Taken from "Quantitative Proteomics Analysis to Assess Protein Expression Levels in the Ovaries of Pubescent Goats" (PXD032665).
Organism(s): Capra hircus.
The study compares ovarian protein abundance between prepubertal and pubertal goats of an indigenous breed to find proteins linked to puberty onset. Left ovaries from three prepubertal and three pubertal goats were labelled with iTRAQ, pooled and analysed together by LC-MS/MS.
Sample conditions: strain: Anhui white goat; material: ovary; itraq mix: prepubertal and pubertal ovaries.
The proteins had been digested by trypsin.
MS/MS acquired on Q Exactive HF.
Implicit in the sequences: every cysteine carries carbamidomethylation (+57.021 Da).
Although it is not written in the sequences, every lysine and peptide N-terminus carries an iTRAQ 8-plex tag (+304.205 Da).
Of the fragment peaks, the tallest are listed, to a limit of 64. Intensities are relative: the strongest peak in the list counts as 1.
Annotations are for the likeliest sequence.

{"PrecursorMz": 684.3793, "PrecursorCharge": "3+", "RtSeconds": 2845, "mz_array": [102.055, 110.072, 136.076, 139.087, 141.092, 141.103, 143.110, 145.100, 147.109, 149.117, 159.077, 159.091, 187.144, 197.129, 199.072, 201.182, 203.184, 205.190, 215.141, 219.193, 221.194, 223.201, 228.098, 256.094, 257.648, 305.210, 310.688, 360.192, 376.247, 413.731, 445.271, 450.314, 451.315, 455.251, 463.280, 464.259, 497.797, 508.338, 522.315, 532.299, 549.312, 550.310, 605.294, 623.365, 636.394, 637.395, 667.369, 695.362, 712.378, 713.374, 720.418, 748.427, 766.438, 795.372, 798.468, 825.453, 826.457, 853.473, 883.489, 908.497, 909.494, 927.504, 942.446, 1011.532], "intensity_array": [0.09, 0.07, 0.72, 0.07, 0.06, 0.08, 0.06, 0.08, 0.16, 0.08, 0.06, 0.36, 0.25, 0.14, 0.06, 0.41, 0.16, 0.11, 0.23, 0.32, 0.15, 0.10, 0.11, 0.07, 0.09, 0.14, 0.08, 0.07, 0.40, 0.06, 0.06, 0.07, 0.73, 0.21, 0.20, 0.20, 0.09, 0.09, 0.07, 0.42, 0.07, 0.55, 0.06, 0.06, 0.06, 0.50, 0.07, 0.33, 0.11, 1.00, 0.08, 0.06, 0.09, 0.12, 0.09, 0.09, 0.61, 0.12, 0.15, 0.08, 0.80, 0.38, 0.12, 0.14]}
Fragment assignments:
- y1 +K, 451.32
- y2 +W, 637.40
- y3 +E, 766.44
- y4 +S, 853.47
- y6 +TG, 1011.53
- b1 +A, 376.25
- b2 +S, 463.28
- b3 +S, 550.31
- b4 +Y, 713.37
- b5 +L, 826.46
- b6 +T, 927.50
- y2-NH3++, 310.69
- y3-H2O, 748.43
- b2-H2O, 445.27
- b3-H2O, 532.30
- b4-H2O, 695.36
- b6-H2O, 909.49
- a3, 522.32
- a5, 798.47
- internal TG, 159.08
- Imm-E, 102.06
- Imm-Y, 136.08
- Imm-W, 159.09
- intact tag, 305.21
Sequence: ASSYLTLTGSEWK
Estimated confidence: 99%
Competing matches: nothing close
Modifications: only the fixed ones
Theoretical neutral mass: 2050.1196 Da
Mass error: -1.7 ppm
Cleavages seen: 11 of 12
Peptide ends: one end was not made by the enzyme